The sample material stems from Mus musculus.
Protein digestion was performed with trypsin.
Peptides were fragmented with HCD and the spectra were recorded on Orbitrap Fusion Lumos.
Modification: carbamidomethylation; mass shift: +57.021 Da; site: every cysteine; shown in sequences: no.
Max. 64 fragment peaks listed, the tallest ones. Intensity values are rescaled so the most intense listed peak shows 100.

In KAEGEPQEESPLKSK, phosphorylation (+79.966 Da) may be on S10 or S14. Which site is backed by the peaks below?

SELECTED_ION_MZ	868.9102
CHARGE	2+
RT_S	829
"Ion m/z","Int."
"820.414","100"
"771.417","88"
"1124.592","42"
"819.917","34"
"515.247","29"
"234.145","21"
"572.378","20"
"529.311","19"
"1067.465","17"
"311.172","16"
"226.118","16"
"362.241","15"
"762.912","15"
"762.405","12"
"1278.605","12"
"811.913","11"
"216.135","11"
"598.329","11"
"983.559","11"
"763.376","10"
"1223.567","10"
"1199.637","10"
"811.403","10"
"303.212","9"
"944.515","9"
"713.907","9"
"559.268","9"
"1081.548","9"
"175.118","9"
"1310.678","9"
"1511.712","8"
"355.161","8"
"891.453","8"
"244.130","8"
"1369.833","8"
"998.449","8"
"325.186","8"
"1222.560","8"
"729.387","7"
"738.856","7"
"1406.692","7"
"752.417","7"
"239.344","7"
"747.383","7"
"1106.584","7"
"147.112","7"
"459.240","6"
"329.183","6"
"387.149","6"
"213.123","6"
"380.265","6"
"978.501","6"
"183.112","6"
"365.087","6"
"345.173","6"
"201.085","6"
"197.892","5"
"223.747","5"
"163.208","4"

The ion evidence from y2+ at 234.145, y3+ at 362.241 and y5+ at 572.378 matches a modified S10 and not a modification on S14. Localized to S10: KAEGEPQEES(ph)PLKSK.

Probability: 0.99
Marked peaks:
y1+	147.112
y2+	234.145
y3+	362.241
y5+	572.378
b3+	329.183
b5+	515.247
b9+	998.449
y2-H2O+	216.135
y10-H3PO4+	1124.592
b2-NH3+	183.112
b3-H2O+	311.172
b10-H3PO4+	1067.465
precursor-H3PO4++	819.917
internal-EPQ	355.161
internal-QEE	387.149